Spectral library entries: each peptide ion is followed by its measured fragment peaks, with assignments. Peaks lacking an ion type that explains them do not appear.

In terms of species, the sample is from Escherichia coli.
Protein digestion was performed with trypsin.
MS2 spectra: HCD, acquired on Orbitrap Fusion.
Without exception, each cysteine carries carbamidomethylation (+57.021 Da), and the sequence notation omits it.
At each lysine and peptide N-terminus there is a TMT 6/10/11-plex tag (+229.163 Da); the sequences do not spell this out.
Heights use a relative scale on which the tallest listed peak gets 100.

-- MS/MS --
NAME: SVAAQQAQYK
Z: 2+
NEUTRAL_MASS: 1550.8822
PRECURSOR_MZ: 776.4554
M/Z  Relative intensity  annotation
200.10  8  AQ internal
289.21  25  a1
317.21  88  b1
328.16  9  AQQ internal
376.28  72  y1
388.28  43  a2
398.27  10  b2-H2O
399.20  6  AAQQ internal
416.28  73  b2
459.32  16  a3
487.31  100  b3
530.36  12  a4
539.34  71  y2
558.35  70  b4
649.39  4  y3-H2O
650.38  12  y3-NH3
658.41  17  a5
667.40  44  y3
686.41  68  b5
738.44  64  y4
767.45  14  precursor-H2O²⁺
767.94  39  precursor-NH3²⁺
786.47  14  a6
814.47  56  b6
849.47  14  y5-NH3
857.51  6  a7
866.50  39  y5
885.50  41  b7
977.53  14  y6-NH3
985.57  10  a8
994.56  25  y6
1013.56  40  b8
1065.59  38  y7
1136.63  40  y8
1148.63  6  a9
1176.62  14  b9
1235.70  15  y9
Confidence: very high

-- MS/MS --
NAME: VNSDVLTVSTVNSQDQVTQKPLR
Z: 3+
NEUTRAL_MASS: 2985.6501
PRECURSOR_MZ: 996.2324
M/Z  Relative intensity  annotation
173.13  13  TV-CO internal
175.12  20  y1
201.12  10  TV internal
202.08  10  NS internal
301.25  23  a1
317.11  6  NSD internal
329.24  29  b1
368.23  7  y3-NH3
385.26  27  y3
443.29  17  b2
530.32  10  b3
599.88  36  y8²⁺
645.35  100  b4
744.41  71  b5
857.50  46  b6
940.53  28  b7-H2O
954.60  7  y6-NH3
958.55  33  b7
971.62  24  y6
990.56  10  precursor-NH3³⁺
1039.60  10  b8-H2O
1057.61  8  b8
1070.70  9  y7
1126.63  11  b9-H2O
1181.73  8  y8-NH3
1198.75  22  y8
1313.78  12  y9
1397.75  8  b22-H2O²⁺
1441.84  7  y10
1528.88  10  y11
1642.91  14  y12
1643.91  17  y12+i
Confidence: very high

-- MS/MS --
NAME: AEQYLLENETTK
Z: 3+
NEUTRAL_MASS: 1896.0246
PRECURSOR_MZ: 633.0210
M/Z  Relative intensity  annotation
136.08  25  imm. Y
215.14  3  LE-CO internal
216.10  4  EN-CO internal
226.08  10  EN-H2O internal
243.13  7  LE internal
244.09  8  EN internal
301.21  3  b1
357.18  3  LEN internal
373.14  2  ENE internal
376.28  33  y1
430.26  11  b2
477.33  42  y2
530.32  5  a3
558.31  60  b3
560.37  3  y3-H2O
578.38  49  y3
689.41  7  y4-H2O
693.38  15  a4
707.42  12  y4
721.38  100  b4
803.45  3  y5-H2O
804.44  8  y5-NH3
806.47  10  a5
821.46  19  y5
834.46  75  b5
919.55  2  a6
932.49  4  y6-H2O
933.48  10  y6-NH3
947.54  24  b6
950.50  10  y6
1046.56  3  y7-NH3
1063.59  3  y7
1076.59  9  b7
Confidence: very high